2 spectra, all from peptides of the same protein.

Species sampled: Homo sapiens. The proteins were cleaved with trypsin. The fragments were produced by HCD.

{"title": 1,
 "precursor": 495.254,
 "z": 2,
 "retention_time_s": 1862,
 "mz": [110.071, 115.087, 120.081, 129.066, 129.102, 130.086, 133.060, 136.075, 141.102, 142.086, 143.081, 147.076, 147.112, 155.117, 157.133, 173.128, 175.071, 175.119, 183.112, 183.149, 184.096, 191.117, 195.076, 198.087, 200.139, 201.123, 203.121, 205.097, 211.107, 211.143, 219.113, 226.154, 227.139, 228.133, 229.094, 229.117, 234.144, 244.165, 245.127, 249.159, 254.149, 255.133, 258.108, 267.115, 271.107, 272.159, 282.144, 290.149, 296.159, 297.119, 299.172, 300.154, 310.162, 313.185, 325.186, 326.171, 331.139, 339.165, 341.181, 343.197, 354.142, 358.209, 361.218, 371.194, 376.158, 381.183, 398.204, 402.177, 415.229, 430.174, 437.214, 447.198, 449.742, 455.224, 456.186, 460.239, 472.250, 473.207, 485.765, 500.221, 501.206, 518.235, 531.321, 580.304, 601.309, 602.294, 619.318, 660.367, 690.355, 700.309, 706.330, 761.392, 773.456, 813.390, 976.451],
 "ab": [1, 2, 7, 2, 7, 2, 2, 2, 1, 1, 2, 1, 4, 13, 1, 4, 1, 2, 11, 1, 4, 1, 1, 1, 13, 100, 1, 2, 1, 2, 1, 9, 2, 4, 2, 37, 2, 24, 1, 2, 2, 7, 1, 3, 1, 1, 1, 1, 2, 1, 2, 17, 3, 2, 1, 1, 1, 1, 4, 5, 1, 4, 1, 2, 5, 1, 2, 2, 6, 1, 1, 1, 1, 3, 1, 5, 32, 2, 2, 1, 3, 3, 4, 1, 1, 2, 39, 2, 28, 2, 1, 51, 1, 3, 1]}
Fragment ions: 115.087 [AA-CO internal] | 120.081 [F immonium] | 129.102 [y(1)-H2O] | 130.086 [y(1)-NH3] | 143.081 [AA internal] | 147.112 [y(1)] | 191.117 [AF-CO internal] | 201.123 [a(2)] | 205.097 [FG internal] | 211.107 [b(2)-H2O] | 219.113 [AF internal] | 226.154 [y(2)-H2O] | 227.139 [y(2)-NH3] | 229.094 [GGN internal] | 229.117 [b(2)] | 244.165 [y(2)] | 272.159 [a(3)] | 282.144 [b(3)-H2O] | 290.149 [AAF internal] | 300.154 [b(3)] | 310.162 [y(6)++] | 341.181 [y(3)-NH3] | 343.197 [a(4)] | 358.209 [y(3)] | 371.194 [b(4)] | 376.158 [FGGN internal] | 398.204 [y(4)-NH3] | 415.229 [y(4)] | 455.224 [y(5)-NH3] | 472.250 [y(5)] | 602.294 [y(6)-NH3] | 619.318 [y(6)] | 690.355 [y(7)] | 761.392 [y(8)]
Ranked matches:
#1 N(deam)IAAFGGNPK: 99%

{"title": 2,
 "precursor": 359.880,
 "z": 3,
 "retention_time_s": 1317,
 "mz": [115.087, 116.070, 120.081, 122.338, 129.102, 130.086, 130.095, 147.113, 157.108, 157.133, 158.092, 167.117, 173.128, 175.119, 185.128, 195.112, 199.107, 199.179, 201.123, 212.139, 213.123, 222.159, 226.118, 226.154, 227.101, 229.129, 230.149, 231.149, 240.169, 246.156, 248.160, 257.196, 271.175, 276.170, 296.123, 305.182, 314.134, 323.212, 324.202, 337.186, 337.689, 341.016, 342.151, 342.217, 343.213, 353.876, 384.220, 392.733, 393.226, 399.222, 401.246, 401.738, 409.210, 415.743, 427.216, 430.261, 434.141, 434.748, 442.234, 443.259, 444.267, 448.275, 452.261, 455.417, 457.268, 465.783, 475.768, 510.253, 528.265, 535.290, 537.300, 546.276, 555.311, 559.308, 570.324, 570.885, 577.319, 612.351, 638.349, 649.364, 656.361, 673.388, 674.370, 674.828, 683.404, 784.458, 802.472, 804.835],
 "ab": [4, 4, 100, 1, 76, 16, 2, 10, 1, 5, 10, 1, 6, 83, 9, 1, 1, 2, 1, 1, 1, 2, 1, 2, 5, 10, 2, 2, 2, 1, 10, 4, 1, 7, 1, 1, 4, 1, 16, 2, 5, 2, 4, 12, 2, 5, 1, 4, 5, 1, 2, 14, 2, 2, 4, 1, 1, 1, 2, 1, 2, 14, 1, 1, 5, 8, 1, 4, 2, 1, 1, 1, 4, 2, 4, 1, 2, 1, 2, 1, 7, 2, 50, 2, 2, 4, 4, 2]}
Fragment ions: 116.070 [y(2)-NH3++] | 120.081 [F immonium] | 129.102 [y(1)-H2O] | 130.086 [y(1)-NH3] | 147.113 [y(1)] | 173.128 [SL-CO internal] | 199.107 [PQ(deam)-CO internal] | 201.123 [SL internal] | 226.154 [KP internal] | 227.101 [PQ(deam) internal] | 230.149 [y(2)-H2O] | 248.160 [y(2)] | 257.196 [KK internal] | 276.170 [b(2)] | 296.123 [PQ(deam)S-H2O internal] | 314.134 [PQ(deam)S internal] | 337.689 [y(6)++] | 353.876 [precursor-H2O+++] | 392.733 [y(7)-H2O++] | 393.226 [y(7)-NH3++] | 401.738 [y(7)++] | 415.743 [b(7)++] | 427.216 [PQ(deam)SL internal] | 430.261 [y(4)-H2O] | 448.275 [y(4)] | 465.783 [y(8)++] | 528.265 [PQ(deam)SLT internal] | 559.308 [y(5)-H2O] | 577.319 [y(5)] | 612.351 [b(5)-H2O] | 656.361 [y(6)-H2O] | 674.370 [y(6)] | 784.458 [y(7)-H2O] | 802.472 [y(7)]
Ranked matches:
#1 FKKPQ(deam)SLTK: 99%

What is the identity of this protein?
Cholinesterase (BCHE, P06276).

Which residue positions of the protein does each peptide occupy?
FKKPQSLTK (71-79), NIAAFGGNPK (209-218).

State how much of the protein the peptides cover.
That is 19 of 602 residues, so 3%.